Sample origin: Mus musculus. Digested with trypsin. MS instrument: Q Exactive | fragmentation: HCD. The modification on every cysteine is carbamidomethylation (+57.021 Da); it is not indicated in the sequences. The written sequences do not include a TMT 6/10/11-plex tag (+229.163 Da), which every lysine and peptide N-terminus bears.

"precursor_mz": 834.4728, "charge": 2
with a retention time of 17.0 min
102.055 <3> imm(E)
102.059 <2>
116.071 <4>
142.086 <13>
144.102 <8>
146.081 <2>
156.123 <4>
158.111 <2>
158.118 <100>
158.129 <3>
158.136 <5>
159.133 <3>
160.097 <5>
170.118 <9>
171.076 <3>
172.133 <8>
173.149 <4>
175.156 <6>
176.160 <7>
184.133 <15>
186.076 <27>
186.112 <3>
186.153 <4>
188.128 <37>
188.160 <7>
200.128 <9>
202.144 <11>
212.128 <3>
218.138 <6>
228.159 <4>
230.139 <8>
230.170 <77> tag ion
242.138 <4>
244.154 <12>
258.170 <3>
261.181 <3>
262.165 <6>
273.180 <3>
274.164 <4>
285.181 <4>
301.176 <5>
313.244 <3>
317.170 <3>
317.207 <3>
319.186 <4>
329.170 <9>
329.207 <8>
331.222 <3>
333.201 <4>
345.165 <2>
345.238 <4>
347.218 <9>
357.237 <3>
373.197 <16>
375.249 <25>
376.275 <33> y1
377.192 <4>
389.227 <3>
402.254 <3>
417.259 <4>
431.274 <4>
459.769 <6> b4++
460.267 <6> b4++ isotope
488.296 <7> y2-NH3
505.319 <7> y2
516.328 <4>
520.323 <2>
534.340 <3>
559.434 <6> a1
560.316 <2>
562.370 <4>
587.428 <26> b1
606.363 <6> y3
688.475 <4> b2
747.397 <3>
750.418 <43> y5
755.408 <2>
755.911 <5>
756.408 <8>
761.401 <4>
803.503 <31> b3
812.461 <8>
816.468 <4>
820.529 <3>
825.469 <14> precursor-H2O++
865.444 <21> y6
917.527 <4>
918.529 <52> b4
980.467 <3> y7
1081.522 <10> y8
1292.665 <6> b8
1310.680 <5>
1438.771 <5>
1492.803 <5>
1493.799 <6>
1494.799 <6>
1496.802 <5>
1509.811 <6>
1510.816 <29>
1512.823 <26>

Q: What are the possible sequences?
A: KTDDGSTEK [confident]